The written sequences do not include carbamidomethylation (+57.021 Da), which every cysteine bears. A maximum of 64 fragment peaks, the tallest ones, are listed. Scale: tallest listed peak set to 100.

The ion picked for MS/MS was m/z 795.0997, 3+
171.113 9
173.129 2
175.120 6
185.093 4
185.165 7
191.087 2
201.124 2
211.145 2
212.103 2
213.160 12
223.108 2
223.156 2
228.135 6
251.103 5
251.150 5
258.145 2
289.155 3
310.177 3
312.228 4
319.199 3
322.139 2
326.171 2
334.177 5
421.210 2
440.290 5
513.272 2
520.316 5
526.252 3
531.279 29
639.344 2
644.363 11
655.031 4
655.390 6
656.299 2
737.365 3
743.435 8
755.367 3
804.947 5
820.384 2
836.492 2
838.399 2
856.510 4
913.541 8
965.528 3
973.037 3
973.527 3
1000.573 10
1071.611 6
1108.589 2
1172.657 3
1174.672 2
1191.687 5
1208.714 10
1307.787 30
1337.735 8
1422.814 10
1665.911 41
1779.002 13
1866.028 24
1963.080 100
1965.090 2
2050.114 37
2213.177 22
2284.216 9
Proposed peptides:
1. VAYSPSLGWDVPVRPEITAAVR (99%)
Monoisotopic mass: 2382.2696 Da; Bonds covered: 12 of 21; From protein: Acylamidase (aam4, A0ABY3Z671); Measured neutral mass: 2382.277 Da; Order taken from the database: P12-V21
Matched peaks:
y18 1963.080
y15 1665.911
y19 2050.114
y12 1307.787
y17 1866.028
y20 2213.177
y16 1779.002
y11 1208.714
y13 1422.814
b2 171.113
y21 2284.216
y1 175.120
y14^2 804.947
internal YS 251.103
b3 334.177
y11-17 1191.687
internal SP 185.093
y18-18^2 973.037
y18-17^2 973.527
b4 421.210
internal YS-28 223.108
internal AYS 322.139
internal SL 201.124
internal SLG 258.145
internal SL-28 173.129

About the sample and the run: In terms of species, the sample is from Streptomyces rimosus subsp. rimosus. Digestion protease: trypsin. The mass spectrometer was Q Exactive HF. Note that fragments of known charge are reported as if singly charged.